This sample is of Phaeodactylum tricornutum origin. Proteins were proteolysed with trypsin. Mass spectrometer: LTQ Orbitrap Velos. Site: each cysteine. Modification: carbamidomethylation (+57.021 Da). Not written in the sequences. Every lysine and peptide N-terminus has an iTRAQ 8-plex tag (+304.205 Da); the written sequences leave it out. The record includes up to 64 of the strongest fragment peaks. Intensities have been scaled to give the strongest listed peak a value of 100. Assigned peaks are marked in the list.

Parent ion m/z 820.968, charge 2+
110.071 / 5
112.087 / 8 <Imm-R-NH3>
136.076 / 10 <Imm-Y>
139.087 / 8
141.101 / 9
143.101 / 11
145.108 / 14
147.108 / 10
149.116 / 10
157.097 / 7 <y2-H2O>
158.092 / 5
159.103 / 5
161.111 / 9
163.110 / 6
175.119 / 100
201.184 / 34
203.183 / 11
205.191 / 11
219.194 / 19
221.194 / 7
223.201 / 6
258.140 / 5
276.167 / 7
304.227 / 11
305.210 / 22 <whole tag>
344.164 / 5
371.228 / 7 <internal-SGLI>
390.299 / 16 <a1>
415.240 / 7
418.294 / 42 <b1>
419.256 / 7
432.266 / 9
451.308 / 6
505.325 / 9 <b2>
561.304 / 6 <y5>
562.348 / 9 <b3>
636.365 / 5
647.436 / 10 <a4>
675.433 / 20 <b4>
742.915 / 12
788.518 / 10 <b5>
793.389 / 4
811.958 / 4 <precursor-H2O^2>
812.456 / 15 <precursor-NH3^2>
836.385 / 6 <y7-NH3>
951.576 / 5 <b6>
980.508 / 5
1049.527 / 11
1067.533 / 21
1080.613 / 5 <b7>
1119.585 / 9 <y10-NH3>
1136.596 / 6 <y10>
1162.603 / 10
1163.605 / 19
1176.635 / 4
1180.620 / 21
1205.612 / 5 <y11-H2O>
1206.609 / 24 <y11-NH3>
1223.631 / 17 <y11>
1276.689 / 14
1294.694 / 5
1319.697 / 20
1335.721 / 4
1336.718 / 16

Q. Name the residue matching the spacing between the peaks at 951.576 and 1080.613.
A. They sit 129.037 apart, and that matches glutamate (E) (residue mass 129.043).

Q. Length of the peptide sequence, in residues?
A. A total of 12 residues.

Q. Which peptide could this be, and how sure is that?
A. ISGLIYEETRGV (0.99)

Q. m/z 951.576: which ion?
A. m/z 951.576 is assigned as b6, that is, the first 6 residues (ISGLIY), charge 1+.

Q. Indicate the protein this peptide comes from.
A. Histone H4 (PTTT1_LOCUS54000, A0A8J9T7T8), residues 3 to 14.